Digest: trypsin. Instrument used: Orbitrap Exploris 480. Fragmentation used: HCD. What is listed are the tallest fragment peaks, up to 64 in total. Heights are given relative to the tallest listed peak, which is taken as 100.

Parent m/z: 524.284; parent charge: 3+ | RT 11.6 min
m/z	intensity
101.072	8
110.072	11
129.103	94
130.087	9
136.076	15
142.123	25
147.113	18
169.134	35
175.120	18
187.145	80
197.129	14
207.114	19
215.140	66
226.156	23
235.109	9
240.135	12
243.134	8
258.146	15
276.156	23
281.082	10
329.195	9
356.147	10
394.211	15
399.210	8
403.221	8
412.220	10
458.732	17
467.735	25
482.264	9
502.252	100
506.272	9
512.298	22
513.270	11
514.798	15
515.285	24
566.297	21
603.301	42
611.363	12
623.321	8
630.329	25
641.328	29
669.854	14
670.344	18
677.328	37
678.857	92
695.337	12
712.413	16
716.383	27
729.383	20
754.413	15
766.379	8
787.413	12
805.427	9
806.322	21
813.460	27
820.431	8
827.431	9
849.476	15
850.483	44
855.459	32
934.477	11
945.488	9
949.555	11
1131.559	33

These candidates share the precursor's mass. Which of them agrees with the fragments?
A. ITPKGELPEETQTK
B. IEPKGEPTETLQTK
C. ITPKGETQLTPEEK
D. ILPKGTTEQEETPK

Option C, ITPKGETQLTPEEK.

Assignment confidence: near certain, 99%
Assigned peaks: 147.113 -> y1, 276.156 -> y2, 502.252 -> y4, 603.301 -> y5, 716.383 -> y6, 945.488 -> y8, 1131.559 -> y10, 630.329 -> y11 2+, 678.857 -> y12 2+, 729.383 -> y13 2+, 215.140 -> b2, 855.459 -> b8, 129.103 -> y1-H2O, 130.087 -> y1-NH3, 258.146 -> y2-H2O, 669.854 -> y12-H2O 2+, 670.344 -> y12-NH3 2+, 197.129 -> b2-H2O, 187.145 -> a2, 226.156 -> internal PK, 356.147 -> internal PEE, 412.220 -> internal PKGE, 513.270 -> internal PKGET, 641.328 -> internal PKGETQ, 101.072 -> imm. Q